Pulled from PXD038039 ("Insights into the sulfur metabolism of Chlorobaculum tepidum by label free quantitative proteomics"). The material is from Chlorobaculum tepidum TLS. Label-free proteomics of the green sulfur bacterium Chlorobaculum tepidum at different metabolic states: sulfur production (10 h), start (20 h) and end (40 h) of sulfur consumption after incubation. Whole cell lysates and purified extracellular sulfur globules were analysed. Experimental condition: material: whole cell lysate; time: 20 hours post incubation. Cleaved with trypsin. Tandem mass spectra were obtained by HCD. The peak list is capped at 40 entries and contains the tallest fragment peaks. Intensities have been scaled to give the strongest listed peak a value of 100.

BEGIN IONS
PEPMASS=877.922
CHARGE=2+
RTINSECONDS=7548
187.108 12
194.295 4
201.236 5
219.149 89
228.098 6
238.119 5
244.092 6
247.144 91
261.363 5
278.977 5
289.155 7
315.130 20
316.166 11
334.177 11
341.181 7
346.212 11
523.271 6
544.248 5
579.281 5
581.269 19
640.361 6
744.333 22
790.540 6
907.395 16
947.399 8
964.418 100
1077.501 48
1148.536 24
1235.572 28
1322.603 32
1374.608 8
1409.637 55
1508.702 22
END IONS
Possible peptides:
1. VFVSSSAIGYYGSFDR - 99%
Modifications: none
Chemical formula: C81H115N19O25
Intensity explained: 85%
Cleavages seen: 10 of 15
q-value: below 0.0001
Order not shown by the fragments: V1-F2, G12-R16
Matched peaks:
187.108 → VS internal
219.149 → a2
247.144 → b2
316.166 → FVS-H2O internal
334.177 → FVS internal
346.212 → b3
581.269 → y5
744.333 → y6
907.395 → y7
947.399 → y8-NH3
964.418 → y8
1077.501 → y9
1148.536 → y10
1235.572 → y11
1322.603 → y12
1409.637 → y13
1508.702 → y14